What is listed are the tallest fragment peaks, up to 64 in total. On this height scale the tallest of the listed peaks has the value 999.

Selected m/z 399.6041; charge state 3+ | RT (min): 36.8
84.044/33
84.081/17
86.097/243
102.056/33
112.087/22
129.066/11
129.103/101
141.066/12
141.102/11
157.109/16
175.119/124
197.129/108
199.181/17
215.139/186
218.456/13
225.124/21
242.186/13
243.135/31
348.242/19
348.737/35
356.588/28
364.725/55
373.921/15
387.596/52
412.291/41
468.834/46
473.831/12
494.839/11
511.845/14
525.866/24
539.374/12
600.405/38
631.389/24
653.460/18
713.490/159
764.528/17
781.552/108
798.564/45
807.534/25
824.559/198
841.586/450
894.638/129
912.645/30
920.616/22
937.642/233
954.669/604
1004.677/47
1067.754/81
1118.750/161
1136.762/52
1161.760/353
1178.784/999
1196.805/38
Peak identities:
| m/z | ion |
|---|---|
| 175.119 | y1 +R |
| 600.405 | y4 +IRR |
| 713.490 | y5 +I |
| 841.586 | y6 +K |
| 954.669 | y7 +I |
| 1067.754 | y8 +L |
| 356.588 | y8+++ |
| 243.135 | b2 +EL |
| 511.845 | b8++ |
| 157.109 | y1-H2O |
| 348.737 | y5-NH3++ |
| 824.559 | y6-NH3 |
| 937.642 | y7-NH3 |
| 525.866 | y8-NH3++ |
| 225.124 | b2-H2O |
| 1004.677 | b8-H2O |
| 102.056 | a1 |
| 215.139 | a2 |
| 242.186 | int. IK |
| 84.044 | Imm-E-H2O |
| 84.081 | Imm-K-NH3 |
| 86.097 | Imm-L/I |
| 112.087 | Imm-R-NH3 |
Peptide: ELIKIIRRR, 99%
Mods: none
Molecular formula: C53H101N19O12
Calculated mass: 1195.7877 Da
Bond coverage: 6 of 8
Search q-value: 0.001
Observed mass: 1195.790 Da
Residues the ladder does not order: I6-R8

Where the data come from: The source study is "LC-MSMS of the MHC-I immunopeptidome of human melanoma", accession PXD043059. The specimen is from Homo sapiens. Data were acquired on peptides that had not been treated with a protease. The data come from orbitrap.